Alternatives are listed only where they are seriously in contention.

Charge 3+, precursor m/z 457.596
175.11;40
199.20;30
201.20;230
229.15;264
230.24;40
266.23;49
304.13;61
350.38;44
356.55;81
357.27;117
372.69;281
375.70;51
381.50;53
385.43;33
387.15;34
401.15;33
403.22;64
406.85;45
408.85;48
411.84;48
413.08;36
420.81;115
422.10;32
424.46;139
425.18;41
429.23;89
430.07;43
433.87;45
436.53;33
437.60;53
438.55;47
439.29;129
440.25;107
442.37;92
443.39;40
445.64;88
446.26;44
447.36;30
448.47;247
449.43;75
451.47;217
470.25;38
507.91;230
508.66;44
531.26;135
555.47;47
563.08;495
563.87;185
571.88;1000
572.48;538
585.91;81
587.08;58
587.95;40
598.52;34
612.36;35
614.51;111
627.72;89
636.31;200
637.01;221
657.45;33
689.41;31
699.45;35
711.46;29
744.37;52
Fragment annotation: y1 = 175.11 | y2 = 304.13 | y3 = 403.22 | y5 = 531.26 | y8^2 = 451.47 | y9^2 = 507.91 | y10^2 = 571.88 | y11^2 = 636.31 | b2 = 229.15 | b3 = 357.27 | b4 = 470.25 | b5 = 598.52 | b6 = 711.46 | b6^2 = 356.55 | b7^2 = 420.81 | y10-H2O^2 = 563.08 | a2 = 201.20
Plausible peptides:
#1 VEQLKLEAGVER [0.99]
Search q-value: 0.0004 | Precursor neutral mass: 1369.766 Da | Residues the ladder does not order: A8-G9

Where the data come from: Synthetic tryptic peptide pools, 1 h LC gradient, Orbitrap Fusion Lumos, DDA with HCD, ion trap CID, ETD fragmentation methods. Sample conditions: run type: standard; material: synthetic tryptic peptide pool. The fragments were produced by CID. MS2 resolution: low (0.5 m/z tolerance). No biological sample was used; the peptides were synthesised.